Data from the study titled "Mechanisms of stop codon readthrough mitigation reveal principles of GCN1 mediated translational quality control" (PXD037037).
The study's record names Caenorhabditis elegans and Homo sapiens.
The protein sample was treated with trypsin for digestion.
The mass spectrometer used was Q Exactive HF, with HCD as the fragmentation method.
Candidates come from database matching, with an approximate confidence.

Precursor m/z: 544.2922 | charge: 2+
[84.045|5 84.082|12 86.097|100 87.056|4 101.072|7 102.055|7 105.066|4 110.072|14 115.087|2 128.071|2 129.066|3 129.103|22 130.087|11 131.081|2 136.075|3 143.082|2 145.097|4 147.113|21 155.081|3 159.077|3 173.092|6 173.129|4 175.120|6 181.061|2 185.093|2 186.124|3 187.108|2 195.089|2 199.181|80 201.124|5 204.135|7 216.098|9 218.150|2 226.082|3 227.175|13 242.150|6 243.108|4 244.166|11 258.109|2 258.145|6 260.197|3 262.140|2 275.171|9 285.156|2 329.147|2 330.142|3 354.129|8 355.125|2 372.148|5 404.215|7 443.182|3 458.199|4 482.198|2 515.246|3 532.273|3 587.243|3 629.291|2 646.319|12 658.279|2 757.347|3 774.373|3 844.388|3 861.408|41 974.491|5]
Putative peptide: IISQNQEAGK
Match confidence: very high, 99%
Not ruled out: none close
PTMs: none
Molecular formula: C45H78N14O17
Theoretical neutral mass: 1086.5669 Da
Matched intensity: 80%
Bond coverage: 9 of 9
Precursor neutral mass: 1086.570 Da
Residues whose order the peaks leave open: none
Ions assigned: 84.045 is Imm-E-H2O | 84.082 is Imm-K-NH3 | 86.097 is Imm-L/I | 87.056 is Imm-N | 101.072 is Imm-Q | 102.055 is Imm-E | 129.066 is internal AG | 129.103 is y(1)-H2O | 130.087 is y(1)-NH3 | 147.113 is y(1) | 173.129 is internal IS-CO | 186.124 is y(2)-H2O | 187.108 is y(2)-NH3 | 199.181 is a(2) | 201.124 is internal IS | 204.135 is y(2) | 216.098 is internal SQ | 227.175 is b(2) | 243.108 is internal QN | 258.109 is internal QE | 258.145 is y(3)-NH3 | 275.171 is y(3) | 329.147 is internal QEA | 330.142 is internal SQN | 372.148 is internal NQE | 404.215 is y(4) | 458.199 is internal SQNQ | 515.246 is y(5)-NH3 | 532.273 is y(5) | 629.291 is y(6)-NH3 | 646.319 is y(6) | 757.347 is y(7)-NH3 | 774.373 is y(7) | 844.388 is y(8)-NH3 | 861.408 is y(8) | 974.491 is y(9)